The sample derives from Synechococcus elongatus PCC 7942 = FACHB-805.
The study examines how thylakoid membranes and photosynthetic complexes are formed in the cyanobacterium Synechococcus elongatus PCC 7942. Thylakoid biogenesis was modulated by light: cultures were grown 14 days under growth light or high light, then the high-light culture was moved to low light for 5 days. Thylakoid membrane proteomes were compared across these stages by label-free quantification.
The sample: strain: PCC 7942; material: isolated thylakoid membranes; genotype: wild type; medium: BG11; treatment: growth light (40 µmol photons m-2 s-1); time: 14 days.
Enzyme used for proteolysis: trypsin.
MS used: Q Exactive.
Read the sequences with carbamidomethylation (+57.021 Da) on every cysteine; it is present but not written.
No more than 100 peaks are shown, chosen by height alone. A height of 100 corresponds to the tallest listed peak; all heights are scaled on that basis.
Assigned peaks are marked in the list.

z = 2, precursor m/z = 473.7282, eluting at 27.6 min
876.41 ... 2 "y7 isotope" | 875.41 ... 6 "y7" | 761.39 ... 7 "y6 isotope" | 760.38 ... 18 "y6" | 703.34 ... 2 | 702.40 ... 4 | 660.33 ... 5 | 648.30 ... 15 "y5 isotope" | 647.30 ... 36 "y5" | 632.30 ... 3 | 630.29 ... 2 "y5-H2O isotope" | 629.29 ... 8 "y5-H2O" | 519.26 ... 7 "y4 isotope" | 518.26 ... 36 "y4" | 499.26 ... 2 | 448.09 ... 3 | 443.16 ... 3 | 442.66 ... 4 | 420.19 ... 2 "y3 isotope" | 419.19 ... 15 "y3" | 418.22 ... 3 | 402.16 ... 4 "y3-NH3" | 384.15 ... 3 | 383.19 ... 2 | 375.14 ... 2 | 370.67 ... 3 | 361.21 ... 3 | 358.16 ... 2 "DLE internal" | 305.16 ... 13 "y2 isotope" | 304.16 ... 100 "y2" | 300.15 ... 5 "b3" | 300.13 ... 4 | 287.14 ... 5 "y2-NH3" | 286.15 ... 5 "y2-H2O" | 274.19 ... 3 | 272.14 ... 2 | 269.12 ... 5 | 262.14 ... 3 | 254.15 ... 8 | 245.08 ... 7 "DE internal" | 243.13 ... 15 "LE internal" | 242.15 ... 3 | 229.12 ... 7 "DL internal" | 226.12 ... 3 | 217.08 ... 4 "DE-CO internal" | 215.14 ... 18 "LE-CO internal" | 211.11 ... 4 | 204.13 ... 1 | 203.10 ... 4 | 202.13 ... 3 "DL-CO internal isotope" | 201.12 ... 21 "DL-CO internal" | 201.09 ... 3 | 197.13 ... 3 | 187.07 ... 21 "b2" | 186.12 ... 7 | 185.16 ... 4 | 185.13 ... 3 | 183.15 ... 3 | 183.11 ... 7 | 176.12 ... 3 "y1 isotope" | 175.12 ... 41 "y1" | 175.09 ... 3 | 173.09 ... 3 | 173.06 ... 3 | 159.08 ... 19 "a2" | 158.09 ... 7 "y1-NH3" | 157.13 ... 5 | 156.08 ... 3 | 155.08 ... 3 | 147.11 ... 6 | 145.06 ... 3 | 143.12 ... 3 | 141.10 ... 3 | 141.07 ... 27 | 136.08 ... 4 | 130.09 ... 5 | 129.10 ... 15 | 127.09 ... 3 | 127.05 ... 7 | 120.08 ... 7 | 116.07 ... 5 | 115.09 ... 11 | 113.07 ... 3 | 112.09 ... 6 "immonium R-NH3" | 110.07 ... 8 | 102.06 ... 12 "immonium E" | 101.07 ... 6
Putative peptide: ADLEVDER
P(correct): 0.99
Other contenders: n/a
Chemical formula: C38H63N11O17 | Calculated mass: 945.4403 Da | Cleavages seen: 7 of 7 | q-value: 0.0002 | Residues the ladder does not order: none